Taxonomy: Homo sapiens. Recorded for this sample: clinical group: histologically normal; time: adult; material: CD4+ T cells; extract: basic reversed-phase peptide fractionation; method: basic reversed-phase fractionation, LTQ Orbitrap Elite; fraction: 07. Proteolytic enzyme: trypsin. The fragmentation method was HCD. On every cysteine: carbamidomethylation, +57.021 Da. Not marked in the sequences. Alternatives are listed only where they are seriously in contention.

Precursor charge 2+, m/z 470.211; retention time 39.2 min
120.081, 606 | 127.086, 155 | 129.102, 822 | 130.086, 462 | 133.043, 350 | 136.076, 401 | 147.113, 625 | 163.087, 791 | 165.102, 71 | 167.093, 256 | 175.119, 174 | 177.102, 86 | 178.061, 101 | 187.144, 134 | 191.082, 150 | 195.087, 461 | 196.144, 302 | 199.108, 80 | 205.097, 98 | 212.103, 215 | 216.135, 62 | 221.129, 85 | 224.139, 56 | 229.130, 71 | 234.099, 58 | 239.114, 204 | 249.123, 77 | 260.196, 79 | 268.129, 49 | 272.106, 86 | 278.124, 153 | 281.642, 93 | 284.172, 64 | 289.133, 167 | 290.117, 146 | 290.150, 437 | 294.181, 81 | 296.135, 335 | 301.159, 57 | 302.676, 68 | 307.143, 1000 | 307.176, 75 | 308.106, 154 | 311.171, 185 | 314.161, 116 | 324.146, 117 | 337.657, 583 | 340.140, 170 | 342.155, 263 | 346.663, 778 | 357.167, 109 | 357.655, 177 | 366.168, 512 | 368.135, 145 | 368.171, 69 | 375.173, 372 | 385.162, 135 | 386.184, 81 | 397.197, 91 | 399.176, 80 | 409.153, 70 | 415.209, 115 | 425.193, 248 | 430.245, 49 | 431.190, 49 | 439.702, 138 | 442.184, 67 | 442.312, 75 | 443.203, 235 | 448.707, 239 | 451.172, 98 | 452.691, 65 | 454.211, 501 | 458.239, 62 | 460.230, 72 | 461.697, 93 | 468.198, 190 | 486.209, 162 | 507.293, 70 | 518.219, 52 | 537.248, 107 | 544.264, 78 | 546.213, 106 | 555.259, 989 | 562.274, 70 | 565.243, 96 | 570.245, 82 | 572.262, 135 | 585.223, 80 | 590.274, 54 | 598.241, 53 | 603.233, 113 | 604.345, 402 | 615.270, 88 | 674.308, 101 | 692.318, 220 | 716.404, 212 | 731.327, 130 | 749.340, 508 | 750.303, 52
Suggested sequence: [Carbamyl]-FGHTFCK
Assignment confidence: very strong
Mods: carbamylation on the N-terminus; Elemental formula: C42H58N12O11S; Matched intensity: 64%; Source protein: Transcriptional activator protein Pur-alpha (PURA, Q00577)
Interpreted peaks:
imm(F)	120.081
y1-H2O	129.102
y1-NH3	130.086
imm(C(cam))	133.043
y1	147.113
a1	163.087
GH-CO internal	167.093
b1	191.082
GH internal	195.087
TF-CO internal	221.129
HT internal	239.114
TF internal	249.123
GHT-H2O internal	278.124
y2-H2O	289.133
y2-NH3	290.117
GHT internal	296.135
y2	307.143
FC internal	308.106
y5-H2O 2+	337.657
y5 2+	346.663
a3	357.167
y6-H2O 2+	366.168
HTF-H2O internal	368.171
y6 2+	375.173
b3	385.162
HTF internal	386.184
TFC internal	409.153
GHTF internal	443.203
y3	454.211
p-NH3 2+	461.697
b4-H2O	468.198
b4	486.209
y4-H2O	537.248
HTFC internal	546.213
y4	555.259
b5-H2O	615.270
y5-H2O	674.308
y5	692.318
y6-H2O	731.327
y6	749.340